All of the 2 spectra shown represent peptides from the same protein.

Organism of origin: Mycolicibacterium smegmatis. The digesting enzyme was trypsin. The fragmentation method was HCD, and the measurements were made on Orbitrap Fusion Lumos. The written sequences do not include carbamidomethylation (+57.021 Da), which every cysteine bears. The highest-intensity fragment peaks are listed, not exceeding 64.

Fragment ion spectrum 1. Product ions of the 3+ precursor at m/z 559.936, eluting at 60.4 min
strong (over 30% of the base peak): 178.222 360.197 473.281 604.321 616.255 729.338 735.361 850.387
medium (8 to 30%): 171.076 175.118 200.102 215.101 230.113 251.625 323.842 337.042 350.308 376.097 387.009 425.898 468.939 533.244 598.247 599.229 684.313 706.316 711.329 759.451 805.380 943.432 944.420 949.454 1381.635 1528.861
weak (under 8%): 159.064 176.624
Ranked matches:
* SAAQEEIVDMMLNAR - 99%
Assignments: 473.281 -> y4; 604.321 -> y5; 850.387 -> y7; 735.361 -> y6; 360.197 -> y3; 616.255 -> b6; 729.338 -> b7; 943.432 -> b9; 949.454 -> y8; 215.101 -> internal VD; 598.247 -> b6-H2O; 711.329 -> b7-H2O; 200.102 -> internal AQ; 599.229 -> b6-NH3; 175.118 -> y1; 230.113 -> b3

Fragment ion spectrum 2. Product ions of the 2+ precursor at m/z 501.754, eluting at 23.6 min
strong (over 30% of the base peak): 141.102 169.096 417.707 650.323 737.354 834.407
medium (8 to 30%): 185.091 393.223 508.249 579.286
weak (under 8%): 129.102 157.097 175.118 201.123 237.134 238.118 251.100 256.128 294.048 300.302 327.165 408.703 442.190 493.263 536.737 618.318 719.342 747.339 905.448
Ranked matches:
* PAPSAADFAR - 99%
Assignments: 417.707 -> y8++; 834.407 -> y8; 141.102 -> a2; 737.354 -> y7; 169.096 -> b2; 650.323 -> y6; 393.223 -> y3; 579.286 -> y5; 185.091 -> internal PS; 508.249 -> y4; 157.097 -> internal PS-CO; 905.448 -> y9; 175.118 -> y1; 238.118 -> internal APS-H2O; 408.703 -> y8-H2O++; 256.128 -> internal APS; 442.190 -> internal PSAAD; 327.165 -> internal APSA; 719.342 -> y7-H2O

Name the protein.
Putative succinate-semialdehyde dehydrogenase [NADP(+)] (gabD2, A0R4Q0).

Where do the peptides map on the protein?
PAPSAADFAR (2-11), SAAQEEIVDMMLNAR (102-116).

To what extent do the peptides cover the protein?
Together they cover 25 out of 517 residues (5%).